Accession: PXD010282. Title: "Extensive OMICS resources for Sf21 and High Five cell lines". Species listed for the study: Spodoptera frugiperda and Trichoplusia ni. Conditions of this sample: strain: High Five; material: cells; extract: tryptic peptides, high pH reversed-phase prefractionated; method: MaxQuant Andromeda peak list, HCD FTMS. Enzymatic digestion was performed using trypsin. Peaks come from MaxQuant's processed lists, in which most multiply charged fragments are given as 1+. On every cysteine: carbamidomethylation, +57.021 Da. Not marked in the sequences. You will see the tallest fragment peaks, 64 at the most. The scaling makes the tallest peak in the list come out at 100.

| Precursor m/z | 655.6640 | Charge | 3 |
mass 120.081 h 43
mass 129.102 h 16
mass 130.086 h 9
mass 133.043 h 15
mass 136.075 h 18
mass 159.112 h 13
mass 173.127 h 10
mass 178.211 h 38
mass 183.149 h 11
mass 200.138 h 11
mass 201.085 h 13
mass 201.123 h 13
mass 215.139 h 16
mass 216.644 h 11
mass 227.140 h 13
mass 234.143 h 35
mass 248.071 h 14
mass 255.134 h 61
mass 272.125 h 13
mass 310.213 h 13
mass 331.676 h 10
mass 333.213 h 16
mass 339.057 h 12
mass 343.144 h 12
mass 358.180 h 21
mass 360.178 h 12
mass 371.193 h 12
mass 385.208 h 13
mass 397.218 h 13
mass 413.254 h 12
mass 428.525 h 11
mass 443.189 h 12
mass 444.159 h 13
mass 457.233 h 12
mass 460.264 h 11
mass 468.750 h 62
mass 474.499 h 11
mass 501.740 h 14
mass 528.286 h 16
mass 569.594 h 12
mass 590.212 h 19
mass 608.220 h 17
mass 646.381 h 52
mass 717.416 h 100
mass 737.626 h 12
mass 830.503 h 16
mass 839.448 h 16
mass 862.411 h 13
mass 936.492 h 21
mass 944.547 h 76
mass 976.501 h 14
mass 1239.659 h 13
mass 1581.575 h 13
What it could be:
- SCCTVISGGVNLAEALVSK (probable)
Modifications: only the fixed ones
Formula: C81H141N23O29S2
Calculated mass: 1963.9707 Da
Error: -0.3 ppm
Matched intensity: 40%
Bond coverage: 8 of 18
Organism: Trichoplusia ni
Peak identities: y_2 = 234.143; y_3 = 333.213; y_6 = 646.381; y_7 = 717.416; y_8 = 830.503; y_9 = 944.547; b_2 = 248.071; b_5 = 608.220; y_1-H2O = 129.102; y_1-NH3 = 130.086; y_4-NH3++ = 215.139; b_5-H2O = 590.212; AEA internal = 272.125; LAEA internal = 385.208; Imm-C(cam) = 133.043